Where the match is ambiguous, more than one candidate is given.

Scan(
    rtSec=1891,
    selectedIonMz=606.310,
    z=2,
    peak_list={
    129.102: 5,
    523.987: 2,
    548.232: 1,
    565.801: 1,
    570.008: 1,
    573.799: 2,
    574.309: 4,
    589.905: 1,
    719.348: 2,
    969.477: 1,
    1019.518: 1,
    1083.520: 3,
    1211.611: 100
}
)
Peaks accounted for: 969.477 is y(9) | 1083.520 is y(10) +N | 1019.518 is b(9)-H2O | 574.309 is precursor-CH4SO^2+ | 1211.611 is precursor
Assignment: KNFDKVTGM[Oxidation]GV
Probability correct: 0.60
Other possibilities: something else - 0.40
Observed mass: 1210.605 Da

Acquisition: The sample was prepared from Homo sapiens. Conditions of this sample: run type: fraction series; strain: SK-N-MC expressing HLA-A*02:01; material: cells; health: Ewing sarcoma; treatment: untreated; extract: HLA class I peptides (bb7.2 immunoprecipitation); fraction: 6. Proteolytic digestion was not part of the sample preparation. What were the spectra measured on? Orbitrap Fusion.